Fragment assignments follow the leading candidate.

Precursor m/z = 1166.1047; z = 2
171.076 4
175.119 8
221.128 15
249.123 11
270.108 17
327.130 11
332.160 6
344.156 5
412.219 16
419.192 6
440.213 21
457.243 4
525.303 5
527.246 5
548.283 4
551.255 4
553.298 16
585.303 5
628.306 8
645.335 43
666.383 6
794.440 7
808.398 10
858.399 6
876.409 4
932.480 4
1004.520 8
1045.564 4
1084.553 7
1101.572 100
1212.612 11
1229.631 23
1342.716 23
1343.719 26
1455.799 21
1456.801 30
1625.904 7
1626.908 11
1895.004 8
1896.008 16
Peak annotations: 175.12 = y1, 548.28 = y4, 645.34 = y5, 808.40 = y6, 1004.52 = y8, 1101.57 = y9, 1229.63 = y10, 1342.72 = y11, 1455.80 = y12, 1625.90 = y14, 1895.00 = y17, 249.12 = b2, 876.41 = b9, 628.31 = y5-NH3, 332.16 = b3-H2O, 419.19 = b4-H2O, 858.40 = b9-H2O, 221.13 = a2, 270.11 = internal PGD, 327.13 = internal PGDG, 440.21 = internal PGDGI, 457.24 = internal PPVY, 553.30 = internal PGDGII, 1343.72 = y11 13C, 1456.80 = y12 13C, 1626.91 = y14 13C, 1896.01 = y17 13C
First choice: TFTSPGDGIIIQPPVYPPFER (confidence 99%)
PTMs: none
Monoisotopic mass: 2330.1947 Da
Backbone bonds with an ion: 12 of 20
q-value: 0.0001
Species: Coprothermobacter proteolyticus
Order taken from the database: T1-F2, T3-S4, P5-D7, G8-I9, P14-V15, P18-E20

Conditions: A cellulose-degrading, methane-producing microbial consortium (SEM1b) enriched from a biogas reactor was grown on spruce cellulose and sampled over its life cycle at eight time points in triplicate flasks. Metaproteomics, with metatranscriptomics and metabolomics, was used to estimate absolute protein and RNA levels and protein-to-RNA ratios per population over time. Cells separated from substrate by centrifugation, bead-beating lysis, SDS-PAGE with each lane cut into 16 slices, in-gel trypsin digestion, C18 desalting; nanoLC-MS/MS on Q Exactive, 90 min gradient, data-dependent top-10, label-free quantification. Recorded for this sample: organism: SEM1b microbial consortium (Ruminiclostridium thermocellum, Coprothermobacter proteolyticus, Methanothermobacter thermautotrophicus and others); material: cells from culture; medium: spruce cellulose medium; time: 13 h. Protein cleavage by trypsin. Spectra were acquired by HCD fragmentation; the instrument was Q Exactive.